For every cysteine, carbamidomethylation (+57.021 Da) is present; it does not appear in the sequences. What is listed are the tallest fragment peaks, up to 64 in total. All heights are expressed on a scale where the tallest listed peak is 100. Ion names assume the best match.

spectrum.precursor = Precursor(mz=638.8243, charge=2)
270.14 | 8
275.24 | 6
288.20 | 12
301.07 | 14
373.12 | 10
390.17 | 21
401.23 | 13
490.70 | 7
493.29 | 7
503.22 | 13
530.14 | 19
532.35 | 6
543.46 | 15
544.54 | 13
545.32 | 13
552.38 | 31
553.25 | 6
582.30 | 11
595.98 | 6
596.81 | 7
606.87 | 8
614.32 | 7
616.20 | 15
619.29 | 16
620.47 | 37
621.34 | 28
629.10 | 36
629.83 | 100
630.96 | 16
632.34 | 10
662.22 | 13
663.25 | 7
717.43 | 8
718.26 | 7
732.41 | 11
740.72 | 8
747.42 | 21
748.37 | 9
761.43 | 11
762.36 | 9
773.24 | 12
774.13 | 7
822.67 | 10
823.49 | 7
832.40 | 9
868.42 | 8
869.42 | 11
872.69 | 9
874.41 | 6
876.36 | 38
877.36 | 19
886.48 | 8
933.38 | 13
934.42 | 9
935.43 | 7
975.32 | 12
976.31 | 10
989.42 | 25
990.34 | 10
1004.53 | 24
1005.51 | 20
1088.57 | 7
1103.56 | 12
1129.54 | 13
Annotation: 532.35: y4, 619.29: y5 +S, 747.42: y6 +Q, 876.36: y7 +E, 1088.57: y9 +VI, 401.23: b4, 530.14: b5 +E, 874.41: b8 +QSE, 717.43: a7, 270.14: b3-H2O or y2-H2O, 288.20: y2 or b3, 989.42: b9 or y8, 629.83: precursor-H2O²⁺, 748.37: y6 isotope, 877.36: y7 isotope
Plausible peptides:
#1 STVIEQSEDLR	0.99
Modified residues: none | Theoretical neutral mass: 1275.6307 Da | Bond coverage: 6 of 10 | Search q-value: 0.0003 | Protein: FAD-binding domain-containing protein (KP509_09G055300, A0A8T2U6Z4) | Protein positions: 106-116 | Neutral mass: 1275.634 Da | Order taken from the database: S1-T2, V3-I4, D9-R11

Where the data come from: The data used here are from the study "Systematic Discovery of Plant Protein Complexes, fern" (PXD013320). The material is from Ceratopteris richardii. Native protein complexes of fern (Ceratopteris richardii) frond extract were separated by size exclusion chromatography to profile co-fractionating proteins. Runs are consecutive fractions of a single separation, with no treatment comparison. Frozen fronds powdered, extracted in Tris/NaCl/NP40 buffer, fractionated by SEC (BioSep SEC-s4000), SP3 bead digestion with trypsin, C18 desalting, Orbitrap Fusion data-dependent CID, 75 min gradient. Digestion: trypsin. Data were collected on Orbitrap Fusion. Fragment m/z values are accurate only to about 0.5.